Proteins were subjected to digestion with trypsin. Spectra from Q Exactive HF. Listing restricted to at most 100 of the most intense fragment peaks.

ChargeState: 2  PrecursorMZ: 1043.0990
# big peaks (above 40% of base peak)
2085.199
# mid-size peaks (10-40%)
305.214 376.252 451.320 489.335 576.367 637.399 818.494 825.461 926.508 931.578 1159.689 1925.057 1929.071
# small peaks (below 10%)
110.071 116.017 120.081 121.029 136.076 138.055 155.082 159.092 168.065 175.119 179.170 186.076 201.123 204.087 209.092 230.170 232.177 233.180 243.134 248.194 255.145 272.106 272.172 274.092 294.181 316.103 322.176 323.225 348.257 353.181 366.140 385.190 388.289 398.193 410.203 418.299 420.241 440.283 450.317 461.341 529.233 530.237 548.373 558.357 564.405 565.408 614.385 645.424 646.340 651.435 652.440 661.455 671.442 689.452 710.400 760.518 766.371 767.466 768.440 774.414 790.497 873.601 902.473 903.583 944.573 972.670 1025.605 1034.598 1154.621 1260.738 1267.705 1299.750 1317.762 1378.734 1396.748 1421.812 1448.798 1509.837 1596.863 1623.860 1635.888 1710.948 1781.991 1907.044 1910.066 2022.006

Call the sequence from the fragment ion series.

The neutral mass calculated from the precursor m/z 1043.0990 and charge 2+ is 2084.183 Da.

Starting from water plus a proton (19.018), the y series reads from the C-terminus:
y1 451.320: +432.302 = K(+304.21)
y2 637.399: +186.079 = W
y3 768.440: +131.041 = M
y4 825.461: +57.021 = G
y5 926.508: +101.047 = T
y7 1154.621: +228.113 = tentatively D + L/I, or E + V, or M + P, order unknown
y8 1267.705: +113.084 = L/I
y9 1396.748: +129.043 = E
y10 1509.837: +113.089 = L/I
y11 1596.863: +87.026 = S
Last y ion to whole peptide (MH+): 488.33 = tentatively A + L/I, after taking off the terminal +304.21, order unknown

b series read N-terminus first; origin at a proton (1.007):
b1 376.252: +375.245 = A with the terminal +304.21
b2 489.335: +113.083 = L/I
b3 576.367: +87.032 = S
b4 689.452: +113.085 = L/I
b5 818.494: +129.042 = E
b6 931.578: +113.084 = L/I
b8 1159.689: +228.111 = tentatively D + L/I, or E + V, or M + P, order unknown
b9 1260.738: +101.049 = T
b10 1317.762: +57.024 = G
b11 1448.798: +131.036 = M
From: last b ion; to: whole peptide (MH+ - H2O); difference: 618.38 = tentatively K(+304.21) + W, order unknown

That gives (tmtpro)-ALSLEL(228.111 Da)TGMWK(tmtpro); these steps do not settle the rest. Leu and Ile weigh the same, so both are written L.

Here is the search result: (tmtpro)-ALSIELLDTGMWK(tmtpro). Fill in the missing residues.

228.111 Da is LD, whose residues add up to 228.111.
The peptide's calculated mass is 2084.184 Da.

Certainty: 99%
Marked peaks: 159.092 = W immonium, 201.123 = internal LS, 243.134 = internal IE, 305.214 = whole tag, 348.257 = a(1), 376.252 = b(1), 451.320 = y(1), 461.341 = a(2), 489.335 = b(2), 548.373 = a(3), 558.357 = b(3)-H2O, 576.367 = b(3), 637.399 = y(2), 661.455 = a(4), 671.442 = b(4)-H2O, 689.452 = b(4), 768.440 = y(3), 790.497 = a(5), 818.494 = b(5), 825.461 = y(4), 903.583 = a(6), 926.508 = y(5), 931.578 = b(6), 1154.621 = y(7), 1159.689 = b(8), 1260.738 = b(9), 1267.705 = y(8), 1299.750 = b(10)-H2O, 1317.762 = b(10), 1378.734 = y(9)-H2O, 1396.748 = y(9), 1448.798 = b(11), 1509.837 = y(10), 1596.863 = y(11), 2085.199 = precursor